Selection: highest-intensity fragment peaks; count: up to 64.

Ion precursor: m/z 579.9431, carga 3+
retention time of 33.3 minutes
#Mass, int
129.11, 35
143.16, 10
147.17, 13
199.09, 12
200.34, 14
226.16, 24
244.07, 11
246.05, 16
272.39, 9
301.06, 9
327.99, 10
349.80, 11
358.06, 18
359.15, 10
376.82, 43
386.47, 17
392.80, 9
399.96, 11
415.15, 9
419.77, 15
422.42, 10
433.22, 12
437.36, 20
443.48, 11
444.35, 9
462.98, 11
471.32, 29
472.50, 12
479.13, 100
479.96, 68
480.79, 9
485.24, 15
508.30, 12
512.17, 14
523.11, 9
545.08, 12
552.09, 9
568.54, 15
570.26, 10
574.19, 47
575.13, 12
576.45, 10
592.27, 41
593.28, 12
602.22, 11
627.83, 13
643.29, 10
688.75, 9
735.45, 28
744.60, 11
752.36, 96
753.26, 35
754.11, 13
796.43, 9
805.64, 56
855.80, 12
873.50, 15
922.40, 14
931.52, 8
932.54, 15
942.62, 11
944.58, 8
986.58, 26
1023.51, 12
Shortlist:
  KDDKIDTGIC[Carbamidomethyl]IGC[Carbamidomethyl]DK (secure, 99%)
Mods: carbamidomethylation on C10 and carbamidomethylation on C13 | Monoisotopic mass: 1736.8073 Da | Precursor mass error: +0.1 ppm | Share of listed intensity explained: 47% | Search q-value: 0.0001
What each peak is: 129.11 y1-H2O, 147.17 y1, 226.16 b2-H2O, 376.82 y6^2+, 433.22 y7^2+, 437.36 b8^2+, 479.13 y4, 512.17 y9^2+, 592.27 y5, 593.28 y5 13C, 752.36 y6, 753.26 y6 13C, 796.43 b14^2+ or y14-H2O^2+, 805.64 y14^2+, 873.50 b8, 922.40 y8, 986.58 b9, 1023.51 y9

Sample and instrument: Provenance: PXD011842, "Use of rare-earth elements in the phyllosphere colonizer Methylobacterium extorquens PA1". Sampled organism(s): Methylorubrum extorquens PA1. Sample conditions: strain: PA1; material: bacterial cells; setting: in planta (Arabidopsis thaliana phyllosphere). Cleavage enzyme: trypsin. Fragmentation by HCD; spectra measured on Orbitrap Fusion. Fragments were measured at unit resolution, so match them within 0.5 m/z.